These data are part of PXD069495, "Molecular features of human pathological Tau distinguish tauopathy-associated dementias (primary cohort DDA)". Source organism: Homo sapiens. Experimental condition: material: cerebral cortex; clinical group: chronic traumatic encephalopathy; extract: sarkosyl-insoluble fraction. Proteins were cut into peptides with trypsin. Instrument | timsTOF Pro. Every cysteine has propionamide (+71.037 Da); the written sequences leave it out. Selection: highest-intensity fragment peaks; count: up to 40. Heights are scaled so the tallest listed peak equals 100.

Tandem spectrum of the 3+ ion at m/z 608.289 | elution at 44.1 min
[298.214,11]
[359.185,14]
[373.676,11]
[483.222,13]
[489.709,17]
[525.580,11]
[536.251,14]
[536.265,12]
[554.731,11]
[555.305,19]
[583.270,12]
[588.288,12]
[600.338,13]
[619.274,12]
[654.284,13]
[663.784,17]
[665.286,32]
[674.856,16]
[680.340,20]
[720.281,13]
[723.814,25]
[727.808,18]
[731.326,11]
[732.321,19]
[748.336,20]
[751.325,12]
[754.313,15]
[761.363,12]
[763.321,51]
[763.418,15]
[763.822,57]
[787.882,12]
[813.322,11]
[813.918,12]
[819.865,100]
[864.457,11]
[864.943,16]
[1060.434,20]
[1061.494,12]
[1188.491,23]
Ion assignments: y13 2+ at 819.865 | y12 2+ iso1 at 763.822 | y12 2+ at 763.321 | y5 at 665.286 | y9 at 1188.491 | y8 at 1060.434 | y11 2+ at 727.808 | b7 at 763.418 | y12-H2O 2+ at 754.313 | y4 at 536.251 | y10-H2O 2+ at 654.284 | y12-CH4SO 2+ at 731.326 | b8 at 864.457 | b3 at 298.214
What it could be:
* ALIAEHQTFM(ox)EEMTR	99%
Mods: oxidation on M10; Intensity explained: 51%; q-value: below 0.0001; Order not shown by the fragments: A1-L2, E5-H6, F9-M10, E12-R15